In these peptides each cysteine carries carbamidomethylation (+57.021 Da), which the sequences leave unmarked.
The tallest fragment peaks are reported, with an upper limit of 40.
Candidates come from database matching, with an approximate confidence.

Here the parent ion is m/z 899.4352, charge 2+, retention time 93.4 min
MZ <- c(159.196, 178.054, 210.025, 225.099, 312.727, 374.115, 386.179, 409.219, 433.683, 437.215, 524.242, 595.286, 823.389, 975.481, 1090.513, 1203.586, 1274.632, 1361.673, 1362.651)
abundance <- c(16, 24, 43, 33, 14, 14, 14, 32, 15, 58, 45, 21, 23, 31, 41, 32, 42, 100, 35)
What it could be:
1. DAIHSALDEELARDDK | fairly confident, 90%
Molecular formula: C74H120N22O30; Mass error: +1.0 ppm; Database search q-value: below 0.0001; Protein: Pyruvate dehydrogenase E1 component subunit beta (LtaPh_2518000, A0A640KP99); Organism: Leishmania tarentolae; Observed mass: 1796.856 Da; Stretches of unproven order: D1-H4, E9-K16
Annotated peaks: 975.481 is y8+, 1090.513 is y9+, 1203.586 is y10+, 1274.632 is y11+, 1361.673 is y12+, 437.215 is b4+, 524.242 is b5+, 595.286 is b6+, 823.389 is b8+, 409.219 is a4+, 225.099 is int. HS

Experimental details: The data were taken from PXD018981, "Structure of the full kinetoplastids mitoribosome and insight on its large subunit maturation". Species listed for the study: Leishmania tarentolae and Trypanosoma cruzi cruzi. Digest: trypsin. Data acquired on Q Exactive.